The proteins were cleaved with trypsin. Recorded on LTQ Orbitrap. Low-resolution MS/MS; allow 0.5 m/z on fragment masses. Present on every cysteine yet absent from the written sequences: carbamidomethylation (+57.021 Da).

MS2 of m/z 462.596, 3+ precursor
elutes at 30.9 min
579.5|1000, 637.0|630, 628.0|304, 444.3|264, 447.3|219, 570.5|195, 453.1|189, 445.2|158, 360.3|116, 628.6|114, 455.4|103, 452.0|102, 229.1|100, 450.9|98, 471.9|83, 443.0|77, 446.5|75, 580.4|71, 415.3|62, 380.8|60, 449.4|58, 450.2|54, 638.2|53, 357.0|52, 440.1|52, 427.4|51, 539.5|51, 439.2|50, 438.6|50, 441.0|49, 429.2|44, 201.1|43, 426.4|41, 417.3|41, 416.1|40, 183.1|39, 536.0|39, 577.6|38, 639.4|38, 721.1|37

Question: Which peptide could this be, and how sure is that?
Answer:
1) IDSQLVEKLGQR [high]

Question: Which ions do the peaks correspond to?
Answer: 201.1 = a2 | 229.1 = b2 | 360.3 = y3 | 415.3 = y7++ | 444.3 = b4 | 455.4 = y4-H2O | 471.9 = y8++ | 536.0 = y9++ | 570.5 = y10-H2O++ | 579.5 = y10++ | 628.0 = y11-H2O++ | 637.0 = y11++